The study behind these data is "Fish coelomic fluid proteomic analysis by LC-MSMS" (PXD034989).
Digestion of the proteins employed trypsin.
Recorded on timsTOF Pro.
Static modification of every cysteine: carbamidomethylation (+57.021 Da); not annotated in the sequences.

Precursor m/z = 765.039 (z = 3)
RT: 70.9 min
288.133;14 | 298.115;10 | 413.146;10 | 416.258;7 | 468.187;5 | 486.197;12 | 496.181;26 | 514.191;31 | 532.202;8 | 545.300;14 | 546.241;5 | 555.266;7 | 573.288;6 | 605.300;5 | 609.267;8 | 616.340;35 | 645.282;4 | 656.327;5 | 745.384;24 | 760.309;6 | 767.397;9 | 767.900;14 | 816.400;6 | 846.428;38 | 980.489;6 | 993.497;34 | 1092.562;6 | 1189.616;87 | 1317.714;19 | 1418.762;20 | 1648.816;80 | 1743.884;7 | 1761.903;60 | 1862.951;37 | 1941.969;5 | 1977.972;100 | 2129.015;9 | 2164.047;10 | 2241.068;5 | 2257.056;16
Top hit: EWDTLDDTKPVFTEAELQR
How sure: 0.99
Mods: none
Theoretical neutral mass: 2292.0910 Da
Bonds covered: 16 of 18
Order not shown by the fragments: L17-R19
Fragment annotation: y17 (1977.972) | y10 (1189.616) | y14 (1648.816) | y15 (1761.903) | y7 (846.428) | y16 (1862.951) | y5 (616.340) | y8 (993.497) | b4-H2O (514.191) | y6 (745.384) | y12 (1418.762) | y11 (1317.714) | y13^2+ iso1 (767.900) | y4 (545.300) | a2 (288.133) | y18 (2164.047) | b3-H2O (413.146) | b2-H2O (298.115) | y13^2+ (767.397) | b4 (532.202) | y15-H2O (1743.884) | y3 (416.258) | y9 (1092.562) | y17-H2O^2+ (980.489) | y14-NH3^2+ (816.400) | b6 (760.309) | b5 (645.282)